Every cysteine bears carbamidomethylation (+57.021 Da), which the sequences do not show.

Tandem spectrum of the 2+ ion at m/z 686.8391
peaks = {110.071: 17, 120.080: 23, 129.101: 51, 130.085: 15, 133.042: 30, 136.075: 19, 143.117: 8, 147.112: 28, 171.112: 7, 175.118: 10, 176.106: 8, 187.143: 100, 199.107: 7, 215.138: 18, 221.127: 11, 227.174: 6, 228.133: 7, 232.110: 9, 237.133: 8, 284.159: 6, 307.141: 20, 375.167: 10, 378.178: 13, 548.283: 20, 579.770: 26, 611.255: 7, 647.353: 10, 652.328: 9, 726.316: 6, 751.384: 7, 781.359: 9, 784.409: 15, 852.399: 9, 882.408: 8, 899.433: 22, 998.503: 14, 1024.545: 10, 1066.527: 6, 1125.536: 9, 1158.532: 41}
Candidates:
1) TICVDHVGIACK, near certain
Mods: only the fixed ones
Precursor error: -0.2 ppm
Order not shown by the fragments: T1-I2
Fragment ions: a2 (187.14); y1-H2O (129.10); y10 (1158.53); Imm-C(cam) (133.04); y1 (147.11); y10 2+ (579.77); y8 (899.43); y2 (307.14); y5 (548.28); b2 (215.14); Imm-H (110.07); y1-NH3 (130.09); y7 (784.41); y9 (998.50); y3 (378.18); b3 (375.17); y6 (647.35); b8 (882.41); int GI-CO (143.12); int HV (237.13); int GI (171.11); b10 (1066.53); b6 (726.32)

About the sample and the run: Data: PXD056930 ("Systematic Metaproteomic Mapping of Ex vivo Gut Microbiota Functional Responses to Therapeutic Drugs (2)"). Experimental condition: organism: human gut metagenome; material: feces (ex vivo cultured gut microbiota). Enzymatic digestion was performed using trypsin. Data were collected with HCD fragmentation on Orbitrap Exploris 480.